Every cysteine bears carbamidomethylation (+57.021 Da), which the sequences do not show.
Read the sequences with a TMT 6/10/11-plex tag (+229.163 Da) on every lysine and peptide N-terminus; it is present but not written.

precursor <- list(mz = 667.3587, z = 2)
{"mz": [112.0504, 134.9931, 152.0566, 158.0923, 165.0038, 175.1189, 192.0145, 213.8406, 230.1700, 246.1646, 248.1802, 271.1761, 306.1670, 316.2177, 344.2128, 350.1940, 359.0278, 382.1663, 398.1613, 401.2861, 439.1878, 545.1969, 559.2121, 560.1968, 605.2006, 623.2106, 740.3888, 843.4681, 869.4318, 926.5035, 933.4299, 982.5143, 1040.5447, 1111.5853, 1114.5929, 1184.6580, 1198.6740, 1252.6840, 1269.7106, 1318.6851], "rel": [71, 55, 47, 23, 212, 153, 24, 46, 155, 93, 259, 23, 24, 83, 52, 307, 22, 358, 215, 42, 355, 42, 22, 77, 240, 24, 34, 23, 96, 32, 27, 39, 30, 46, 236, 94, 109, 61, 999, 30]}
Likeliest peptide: NM[Oxidation]QNAEIIR 0.90
Mods: oxidation on M2 | Chemical formula: C52[13C]4H97N16[15N]O18S | Share of listed intensity explained: 16% | Cleavages seen: 4 of 8 | Protein's organism: Homo sapiens | Neutral mass: 1332.703 Da | Stretches of unproven order: Q3-E6
Fragment assignments: 175.12 y1 | 401.29 y3 | 843.47 y7 | 344.21 b1 | 933.43 b6 | 158.09 y1-NH3 | 271.18 y2-NH3 | 926.50 y8-CH4SO | 740.39 b5-CH4SO | 869.43 b6-CH4SO | 982.51 b7-CH4SO | 316.22 a1 | 230.17 intact tag

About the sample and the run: The sample is from Homo sapiens. The sample: material: esophageal biopsy; multiplexed: Barrett's esophagus, paired adjacent normal and non-Barrett's control biopsies. Cleaved with trypsin. The mass spectrometer was Q Exactive HF-X. Charge deconvolution was applied to those fragments whose charge was readable.